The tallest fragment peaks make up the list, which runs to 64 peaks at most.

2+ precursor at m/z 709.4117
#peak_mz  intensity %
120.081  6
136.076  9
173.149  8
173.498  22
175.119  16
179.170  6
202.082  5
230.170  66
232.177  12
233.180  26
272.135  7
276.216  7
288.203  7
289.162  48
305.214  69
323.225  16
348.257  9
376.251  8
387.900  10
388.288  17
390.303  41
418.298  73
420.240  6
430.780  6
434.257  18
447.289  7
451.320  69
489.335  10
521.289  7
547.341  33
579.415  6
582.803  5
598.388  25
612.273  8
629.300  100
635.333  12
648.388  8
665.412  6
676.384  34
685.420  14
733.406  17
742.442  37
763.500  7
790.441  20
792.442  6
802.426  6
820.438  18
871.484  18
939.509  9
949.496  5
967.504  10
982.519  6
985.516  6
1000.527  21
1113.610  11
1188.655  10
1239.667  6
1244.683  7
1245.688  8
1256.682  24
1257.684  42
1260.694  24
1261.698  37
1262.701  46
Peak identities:
m/z 451.320: y1
m/z 598.388: y2
m/z 685.420: y3
m/z 742.442: y4
m/z 871.484: y5
m/z 1000.527: y6
m/z 418.298: b1
m/z 547.341: b2
m/z 676.384: b3
m/z 733.406: b4
m/z 820.438: b5
m/z 967.504: b6
m/z 982.519: y6-H2O
m/z 802.426: b5-H2O
m/z 949.496: b6-H2O
m/z 390.303: a1
m/z 648.388: a3
m/z 792.442: a5
m/z 939.509: a6
m/z 120.081: imm. F
m/z 305.214: whole tag
Rank 1: [TMTpro]-LEEGSFK[TMTpro], probability 99%
Molecular formula: C52[13C]14H106N10[15N]4O19 | Calculated mass: 1416.8110 Da | Residues the ladder does not order: none

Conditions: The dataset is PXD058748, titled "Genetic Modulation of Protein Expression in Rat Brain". The sample was obtained from Rattus norvegicus. Sample details: material: whole brain. Peptides were generated by digestion with trypsin. Precursors were fragmented using HCD; instrument: Orbitrap Fusion.